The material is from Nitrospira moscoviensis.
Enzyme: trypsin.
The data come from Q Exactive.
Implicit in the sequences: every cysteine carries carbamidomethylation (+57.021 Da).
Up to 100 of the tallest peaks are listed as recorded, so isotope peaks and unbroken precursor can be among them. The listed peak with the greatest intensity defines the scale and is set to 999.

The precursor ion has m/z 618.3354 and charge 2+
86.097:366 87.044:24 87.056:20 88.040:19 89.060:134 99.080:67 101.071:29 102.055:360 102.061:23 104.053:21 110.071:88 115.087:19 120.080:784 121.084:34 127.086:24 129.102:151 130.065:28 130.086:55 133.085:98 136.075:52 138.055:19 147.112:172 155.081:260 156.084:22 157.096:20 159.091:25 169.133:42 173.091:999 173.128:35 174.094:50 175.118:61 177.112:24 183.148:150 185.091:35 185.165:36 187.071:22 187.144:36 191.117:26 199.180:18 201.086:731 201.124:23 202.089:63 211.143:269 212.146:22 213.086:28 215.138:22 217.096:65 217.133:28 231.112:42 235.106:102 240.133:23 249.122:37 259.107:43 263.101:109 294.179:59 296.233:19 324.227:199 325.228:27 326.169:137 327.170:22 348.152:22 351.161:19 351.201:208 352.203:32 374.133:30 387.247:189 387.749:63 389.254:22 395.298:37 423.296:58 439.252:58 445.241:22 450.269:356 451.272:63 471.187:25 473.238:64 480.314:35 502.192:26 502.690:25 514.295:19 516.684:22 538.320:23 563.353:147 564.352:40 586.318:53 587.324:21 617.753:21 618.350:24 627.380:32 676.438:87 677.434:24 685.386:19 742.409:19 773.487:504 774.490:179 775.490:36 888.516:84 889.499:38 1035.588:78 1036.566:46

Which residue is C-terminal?
Lysine, symbol K.

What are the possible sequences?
{"AEFDPLIVGFK": "99%"}

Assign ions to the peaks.
147.112 y1+, 294.179 y2+, 351.201 y3+, 450.269 y4+, 563.353 y5+, 676.438 y6+, 773.487 y7+, 387.247 y7++, 888.516 y8+, 1035.588 y9+, 201.086 b2+, 348.152 b3+, 129.102 y1-H2O+, 130.086 y1-NH3+, 173.091 a2+, 157.096 internal-VG, 183.148 internal-PL-CO, 185.091 internal-DP-CO, 211.143 internal-PL, 213.086 internal-DP, 235.106 internal-FD-CO, 263.101 internal-FD, 324.227 internal-PLI, 326.169 internal-DPL, 423.296 internal-PLIV, 439.252 internal-DPLI, 473.238 internal-FDPL, 480.314 internal-PLIVG, 627.380 internal-PLIVGF, 86.097 immonium L/I, 88.040 immonium D, 102.055 immonium E, 120.080 immonium F, 121.084 immonium F iso1, 174.094 a2+ iso1, 202.089 b2+ iso1, 212.146 internal-PL iso1, 325.228 internal-PLI iso1, 327.170 internal-DPL iso1, 352.203 y3+ iso1, 387.749 y7++ iso1, 451.272 y4+ iso1, 564.352 y5+ iso1, 774.490 y7+ iso1, 775.490 y7+ iso2

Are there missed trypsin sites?
None present.

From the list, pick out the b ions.
b2 and b3.